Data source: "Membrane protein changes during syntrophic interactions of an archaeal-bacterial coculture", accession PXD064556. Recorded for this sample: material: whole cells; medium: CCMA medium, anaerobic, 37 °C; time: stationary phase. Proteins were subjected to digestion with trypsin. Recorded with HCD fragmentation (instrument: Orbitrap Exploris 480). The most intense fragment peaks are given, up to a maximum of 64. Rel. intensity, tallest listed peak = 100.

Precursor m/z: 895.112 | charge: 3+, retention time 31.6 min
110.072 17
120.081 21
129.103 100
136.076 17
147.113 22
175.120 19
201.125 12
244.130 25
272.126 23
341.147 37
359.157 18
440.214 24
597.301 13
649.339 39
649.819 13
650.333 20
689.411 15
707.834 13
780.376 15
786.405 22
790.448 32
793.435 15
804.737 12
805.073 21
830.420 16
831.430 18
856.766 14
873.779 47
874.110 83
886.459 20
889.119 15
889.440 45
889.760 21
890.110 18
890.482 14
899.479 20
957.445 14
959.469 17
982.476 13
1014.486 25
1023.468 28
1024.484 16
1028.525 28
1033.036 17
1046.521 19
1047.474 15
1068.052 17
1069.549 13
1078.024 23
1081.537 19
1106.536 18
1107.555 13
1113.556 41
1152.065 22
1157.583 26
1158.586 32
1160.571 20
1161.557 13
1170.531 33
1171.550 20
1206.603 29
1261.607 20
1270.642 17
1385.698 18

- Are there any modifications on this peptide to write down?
  Yes, it bears oxidation on M22.

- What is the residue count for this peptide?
  Residues: 24.

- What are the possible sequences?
  1) DGVSVAKEIELEDKFENMGAQM[Oxidation]VK	0.98

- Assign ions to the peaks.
  120.081 [immonium F] | 129.103 [y1-H2O] | 147.113 [y1] | 244.130 [a3] | 272.126 [b3] | 341.147 [b4-H2O] | 359.157 [b4] | 440.214 [b5-H2O] | 649.339 [y6] | 649.819 [y11²⁺] | 780.376 [y7] | 786.405 [b8] | 804.737 [y21³⁺] | 805.073 [y21³⁺ 13C] | 830.420 [y8-CH4SO] | 856.766 [y23³⁺] | 873.779 [precursor-CH4SO³⁺] | 874.110 [precursor-CH4SO³⁺ 13C] | 889.440 [precursor-NH3³⁺] | 899.479 [b9] | 959.469 [y9-CH4SO] | 1023.468 [y9] | 1028.525 [b10] | 1078.024 [y18²⁺] | 1106.536 [y10-CH4SO] | 1113.556 [y19²⁺] | 1170.531 [y10] | 1206.603 [y21²⁺] | 1270.642 [b12] | 1385.698 [b13]